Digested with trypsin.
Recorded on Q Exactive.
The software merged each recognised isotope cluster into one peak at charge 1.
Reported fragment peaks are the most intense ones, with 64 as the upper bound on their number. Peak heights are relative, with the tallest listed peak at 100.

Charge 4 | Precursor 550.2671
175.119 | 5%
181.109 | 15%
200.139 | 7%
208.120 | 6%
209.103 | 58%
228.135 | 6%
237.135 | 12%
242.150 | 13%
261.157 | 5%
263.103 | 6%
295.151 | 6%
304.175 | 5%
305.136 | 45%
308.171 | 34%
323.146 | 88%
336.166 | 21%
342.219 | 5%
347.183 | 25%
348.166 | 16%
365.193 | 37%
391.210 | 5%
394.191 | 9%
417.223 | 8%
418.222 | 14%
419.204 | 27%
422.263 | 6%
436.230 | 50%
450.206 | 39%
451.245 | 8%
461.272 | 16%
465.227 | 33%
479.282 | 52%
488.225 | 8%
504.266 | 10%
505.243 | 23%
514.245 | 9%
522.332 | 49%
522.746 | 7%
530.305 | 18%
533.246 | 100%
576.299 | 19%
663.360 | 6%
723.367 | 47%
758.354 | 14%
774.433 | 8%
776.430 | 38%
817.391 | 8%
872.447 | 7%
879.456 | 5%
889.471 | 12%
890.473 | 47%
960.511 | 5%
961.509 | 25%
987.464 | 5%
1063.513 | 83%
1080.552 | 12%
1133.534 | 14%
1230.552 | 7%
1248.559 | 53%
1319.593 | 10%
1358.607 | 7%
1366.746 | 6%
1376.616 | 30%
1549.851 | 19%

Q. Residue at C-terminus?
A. Lysine, K.

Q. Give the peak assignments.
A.
ion	m/z
y2	261.157
y4	461.272
y5	576.299
y6	723.367
y8	879.456
b3	308.171
b4	365.193
b8	817.391
b12	1133.534
b13	1248.559
b14	1319.593
b15	1376.616
b4-H2O	347.183
b10-H2O	987.464
b11-H2O^2+	522.746
b13-H2O	1230.552
b15-H2O	1358.607
internal AGV	228.135

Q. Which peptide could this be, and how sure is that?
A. GIHGEHSVSTGADAGVFDISNK [very high, 99%]

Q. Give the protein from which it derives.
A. Three-domain arginine kinase (I0FXI8), residues 329 to 350; the same sequence is also encoded elsewhere (other genes: 2).

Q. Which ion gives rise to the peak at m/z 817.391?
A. Peak at m/z 817.391, assigned b8: the first 8 residues (GIHGEHSV), charge 1+.